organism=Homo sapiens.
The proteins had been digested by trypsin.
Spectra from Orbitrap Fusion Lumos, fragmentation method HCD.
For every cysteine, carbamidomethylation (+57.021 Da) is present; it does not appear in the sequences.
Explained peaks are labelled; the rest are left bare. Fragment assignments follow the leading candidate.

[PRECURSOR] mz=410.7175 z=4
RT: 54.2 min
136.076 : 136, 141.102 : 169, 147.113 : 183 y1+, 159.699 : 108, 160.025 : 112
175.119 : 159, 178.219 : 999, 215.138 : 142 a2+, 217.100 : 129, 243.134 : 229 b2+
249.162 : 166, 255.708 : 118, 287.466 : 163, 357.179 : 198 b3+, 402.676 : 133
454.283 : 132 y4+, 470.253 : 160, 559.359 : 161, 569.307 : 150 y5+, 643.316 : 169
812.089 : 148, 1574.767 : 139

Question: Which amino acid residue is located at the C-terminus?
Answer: That is lysine (K).

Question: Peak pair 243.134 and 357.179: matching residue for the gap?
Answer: A gap of 114.045 fits asparagine (N), residue mass 114.043.

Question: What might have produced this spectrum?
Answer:
1) LENLMLDK(gg)DGHIK 99%

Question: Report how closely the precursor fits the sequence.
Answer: The calculated value is m/z 410.7173, and the resulting error is +0.6 ppm.

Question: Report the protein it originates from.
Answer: RAC-beta serine/threonine-protein kinase (AKT2, P31751), residues 278 to 290 (other genes whose proteins hold it: 2).